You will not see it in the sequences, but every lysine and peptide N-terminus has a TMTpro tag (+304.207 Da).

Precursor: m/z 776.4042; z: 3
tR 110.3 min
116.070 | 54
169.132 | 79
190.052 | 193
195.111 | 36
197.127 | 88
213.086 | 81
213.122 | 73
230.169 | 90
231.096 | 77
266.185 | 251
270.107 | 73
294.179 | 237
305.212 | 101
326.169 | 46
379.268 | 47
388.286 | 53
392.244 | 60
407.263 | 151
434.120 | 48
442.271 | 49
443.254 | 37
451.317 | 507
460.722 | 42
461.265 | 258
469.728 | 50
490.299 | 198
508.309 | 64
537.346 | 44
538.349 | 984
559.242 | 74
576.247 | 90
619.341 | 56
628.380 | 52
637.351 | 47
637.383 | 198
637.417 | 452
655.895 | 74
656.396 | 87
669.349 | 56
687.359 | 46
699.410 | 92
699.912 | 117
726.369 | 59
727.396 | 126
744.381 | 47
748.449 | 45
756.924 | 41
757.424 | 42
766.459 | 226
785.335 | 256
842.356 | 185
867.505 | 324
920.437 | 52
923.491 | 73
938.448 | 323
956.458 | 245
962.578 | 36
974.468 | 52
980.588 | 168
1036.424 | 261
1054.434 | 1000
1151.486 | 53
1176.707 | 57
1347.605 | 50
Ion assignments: y1 451.317; y2 538.349; y3 637.417; y4 766.459; y5 867.505; y6 980.588; y8 1176.707; y9^2 637.383; b1 392.244; b2 559.242; b4 785.335; b5 842.356; b7 1054.434; b8 1151.486; b10 1347.605; y4-18 748.449; y6-18 962.578; y9-18^2 628.380; b2-98 461.265; b4-98 687.359; b5-98 744.381; b7-98 956.458; b7-18 1036.424; int PV-28 169.132; int PP 195.111; int PV 197.127; int PD 213.086; int TE 231.096; int GPD 270.107; int PPV 294.179; int PPVL 407.263; int PPVLT 508.309; int PDPPVL 619.341; int PPVLTE 637.351; whole tag 305.212
Putative IDs:
1. SS(+79.97)PEGPDPPVLTEVSK (0.98)
Calculated monoisotopic mass: 2326.1955 Da
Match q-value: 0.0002
Neutral mass: 2326.191 Da
Order taken from the database: P3-E4, P6-D7, P9-V10

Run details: TMT-labelled peptides enriched for phosphopeptides (pS/pT/pY), fractionated, analysed by LC-MS with a 180 min gradient. Conditions of this sample: fraction: 5. Digested with trypsin. MS/MS fragmentation: HCD.